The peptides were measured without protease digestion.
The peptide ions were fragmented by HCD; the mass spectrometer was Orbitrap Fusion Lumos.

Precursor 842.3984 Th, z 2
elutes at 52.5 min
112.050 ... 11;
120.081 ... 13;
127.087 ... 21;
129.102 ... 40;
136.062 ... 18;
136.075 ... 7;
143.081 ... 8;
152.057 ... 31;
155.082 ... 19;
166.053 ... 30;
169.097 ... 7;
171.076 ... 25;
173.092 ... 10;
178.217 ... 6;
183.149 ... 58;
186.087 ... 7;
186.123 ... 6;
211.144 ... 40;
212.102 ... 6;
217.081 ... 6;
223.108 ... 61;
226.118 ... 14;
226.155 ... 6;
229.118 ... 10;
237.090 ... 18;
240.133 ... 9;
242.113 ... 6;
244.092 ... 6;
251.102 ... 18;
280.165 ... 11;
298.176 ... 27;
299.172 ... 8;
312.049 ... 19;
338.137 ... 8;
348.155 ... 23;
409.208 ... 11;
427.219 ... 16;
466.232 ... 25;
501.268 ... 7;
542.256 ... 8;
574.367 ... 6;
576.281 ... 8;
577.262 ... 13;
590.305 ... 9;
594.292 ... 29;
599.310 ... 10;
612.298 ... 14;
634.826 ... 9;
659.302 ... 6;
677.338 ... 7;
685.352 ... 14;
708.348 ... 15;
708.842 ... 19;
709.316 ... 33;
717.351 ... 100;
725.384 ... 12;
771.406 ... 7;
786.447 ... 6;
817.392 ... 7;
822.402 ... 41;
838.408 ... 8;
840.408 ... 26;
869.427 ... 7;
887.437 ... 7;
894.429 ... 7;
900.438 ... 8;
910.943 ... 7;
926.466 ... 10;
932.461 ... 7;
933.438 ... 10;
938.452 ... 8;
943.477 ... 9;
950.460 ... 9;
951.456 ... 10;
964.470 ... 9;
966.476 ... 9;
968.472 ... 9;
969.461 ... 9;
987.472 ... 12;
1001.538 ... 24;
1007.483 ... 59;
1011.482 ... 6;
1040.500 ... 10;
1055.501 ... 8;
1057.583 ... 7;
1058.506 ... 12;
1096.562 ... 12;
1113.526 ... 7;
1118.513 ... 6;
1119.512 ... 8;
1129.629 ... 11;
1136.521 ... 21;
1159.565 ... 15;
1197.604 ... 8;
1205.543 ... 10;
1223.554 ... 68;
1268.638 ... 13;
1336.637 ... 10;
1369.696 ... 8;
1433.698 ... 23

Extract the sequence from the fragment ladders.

At charge 2+, a precursor m/z of 842.3984 gives a neutral mass of 1682.782 Da.

y series | from C-terminus | start H2O + H+ (19.018):
y1 166.053: +147.035 = M(+15.99)
y2 237.090: +71.037 = A
y3 338.137: +101.047 = T
y4 466.232: +128.095 = K
y5 594.292: +128.060 = Q
y6 709.316: +115.024 = D
y7 822.402: +113.086 = L/I
y8 950.460: +128.058 = Q
y9 1007.483: +57.023 = G
y10 1136.521: +129.038 = E
y11 1223.554: +87.033 = S
y12 1336.637: +113.083 = L/I
y13 1433.698: +97.061 = P
From the last y ion to the intact peptide (MH+): 250.09 = a gap that may be C + F, or S + Y (this step gives no order)

b ions: N-terminus first, starting mass one proton (1.007):
b2 251.102: +250.095 = a gap that may be C + F, or S + Y (this step gives no order)
b3 348.155: +97.053 = P

Reading, N- to C-terminus: {250.095}PLSEGQLDQKTAM[Oxidation] (unresolved stretches are given as masses). Mass does not tell L from I, so L stands for either.

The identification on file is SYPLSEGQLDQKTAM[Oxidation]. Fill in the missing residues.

250.095 = SY (calculated 250.095)
Whole peptide: calculated 1682.782 Da, measured 1682.782.

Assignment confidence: confident
Annotation:
166.053: y1
237.090: y2
338.137: y3
466.232: y4
594.292: y5
709.316: y6
822.402: y7
950.460: y8
1007.483: y9
1136.521: y10
1223.554: y11
1336.637: y12
1433.698: y13
717.351: y13++
251.102: b2
348.155: b3
173.092: y2-CH4SO
576.281: y5-H2O
577.262: y5-NH3
933.438: y8-NH3
943.477: y9-CH4SO
1118.513: y10-H2O
1159.565: y11-CH4SO
1205.543: y11-H2O
1369.696: y13-CH4SO
685.352: y13-CH4SO++
708.348: y13-H2O++
708.842: y13-NH3++
659.302: b6-H2O
223.108: a2
183.149: PL-CO internal
186.087: GQ internal
211.144: PL internal
217.081: SE internal
229.118: LD internal
244.092: DQ internal
280.165: PLS-H2O internal
298.176: PLS internal
299.172: GQL internal
427.219: PLSE internal
612.298: PLSEGQ internal
136.075: immonium Y
951.456: y8 isotope
1119.512: y10-H2O isotope